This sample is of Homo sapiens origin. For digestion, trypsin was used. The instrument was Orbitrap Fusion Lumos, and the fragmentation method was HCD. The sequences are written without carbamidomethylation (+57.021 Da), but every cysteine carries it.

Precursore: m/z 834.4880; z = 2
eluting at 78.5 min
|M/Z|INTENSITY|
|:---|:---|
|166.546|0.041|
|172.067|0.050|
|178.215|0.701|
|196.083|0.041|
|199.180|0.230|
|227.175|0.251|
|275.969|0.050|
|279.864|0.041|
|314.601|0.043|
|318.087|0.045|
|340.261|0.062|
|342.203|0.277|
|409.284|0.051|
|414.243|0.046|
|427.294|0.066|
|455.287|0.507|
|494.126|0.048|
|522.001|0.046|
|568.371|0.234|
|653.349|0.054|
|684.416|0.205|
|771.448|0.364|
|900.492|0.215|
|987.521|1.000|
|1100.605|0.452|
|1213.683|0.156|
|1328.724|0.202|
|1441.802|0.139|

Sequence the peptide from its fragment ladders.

In neutral form, the 2+ precursor at m/z 834.4880 has a mass of 1666.961 Da.

y series, read from the C-terminus, starting from water plus a proton (19.018):
y? 684.416: +665.398 = an open gap
y? 771.448: +87.032 = S
y? 900.492: +129.044 = E
y? 987.521: +87.029 = S
y? 1100.605: +113.084 = L/I
y? 1213.683: +113.078 = L/I
y? 1328.724: +115.041 = D
y? 1441.802: +113.078 = L/I
Between the last y ion and the whole peptide (MH+): 226.17 = a mass that would fit L/I + L/I

b-ion ladder, read starting at the N-terminus, from a single proton (1.007):
b2 227.175: +226.168 = a mass that would fit L/I + L/I
b3 340.261: +113.086 = L/I
b4 455.287: +115.026 = D
b5 568.371: +113.084 = L/I

Reading, N- to C-terminus: <226.168>LDLLSES<665.398> (unresolved stretches are given as masses). I and L are not distinguished.

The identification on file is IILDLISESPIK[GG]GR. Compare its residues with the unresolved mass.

II accounts for the 226.168 gap (calc. 226.168).
PIK[GG]GR accounts for the 665.398 gap (calc. 665.397).
The peptide's calculated mass is 1666.962 Da.

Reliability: 99%
Ion assignments:
- 684.416: y_5
- 771.448: y_6
- 900.492: y_7
- 987.521: y_8
- 1100.605: y_9
- 1213.683: y_10
- 1328.724: y_11
- 1441.802: y_12
- 227.175: b_2
- 340.261: b_3
- 455.287: b_4
- 568.371: b_5
- 199.180: a_2
- 427.294: a_4
- 342.203: int ILD